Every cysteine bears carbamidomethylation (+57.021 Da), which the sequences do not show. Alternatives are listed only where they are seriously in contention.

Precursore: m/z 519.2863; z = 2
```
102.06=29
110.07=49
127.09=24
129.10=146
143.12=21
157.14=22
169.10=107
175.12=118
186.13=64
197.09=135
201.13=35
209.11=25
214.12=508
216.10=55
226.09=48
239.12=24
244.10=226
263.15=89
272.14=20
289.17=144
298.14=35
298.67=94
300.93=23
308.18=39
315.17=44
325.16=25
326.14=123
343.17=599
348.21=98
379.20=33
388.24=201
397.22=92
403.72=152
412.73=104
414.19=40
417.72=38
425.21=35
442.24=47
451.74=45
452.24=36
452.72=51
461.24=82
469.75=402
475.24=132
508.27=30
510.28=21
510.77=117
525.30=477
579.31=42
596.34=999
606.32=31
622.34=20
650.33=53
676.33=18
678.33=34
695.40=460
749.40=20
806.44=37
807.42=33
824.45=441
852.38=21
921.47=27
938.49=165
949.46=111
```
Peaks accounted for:
175.12: y1 +R
289.17: y2 +N
388.24: y3 +V
525.30: y4 +H
263.15: y4++
596.34: y5 +A
298.67: y5++
695.40: y6 +V
348.21: y6++
824.45: y7 +E
412.73: y7++
938.49: y8 +N
469.75: y8++
214.12: b2 +VN
343.17: b3 +E
442.24: b4 +V
650.33: b6 +AH
749.40: b7 +V
272.14: y2-NH3
508.27: y4-NH3
579.31: y5-NH3
806.44: y7-H2O
807.42: y7-NH3
403.72: y7-H2O++
921.47: y8-NH3
461.24: y8-NH3++
197.09: b2-NH3
325.16: b3-H2O
326.14: b3-NH3
425.21: b4-NH3
186.13: a2
315.17: a3
622.34: a6
510.28: prec-H2O++
510.77: prec-NH3++
209.11: int(AH)
216.10: int(NE-CO)
226.09: int(NE-H2O)
244.10: int(NE)
308.18: int(VAH)
102.06: E immonium
110.07: H immonium
Sequence: VNEVAHVNR
Match confidence: 99%
Molecular formula: C43H72N16O14 | Theoretical neutral mass: 1036.5414 Da | Error: +16.0 ppm | Intensity explained: 85% | Cleavages seen: 8 of 8 | Species: Brochothrix thermosphacta | Measured neutral mass: 1036.558 Da | Termini: one end was not made by the enzyme | Order not fixed by the main ion series: none

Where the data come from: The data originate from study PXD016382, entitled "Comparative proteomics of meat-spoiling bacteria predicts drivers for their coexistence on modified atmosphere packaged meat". Conditions of this sample: material: bacterial cells; medium: meat simulation medium; time: exponential growth phase. Digestion was done with trypsin. Which instrument and fragmentation? Q Exactive HF-X and HCD.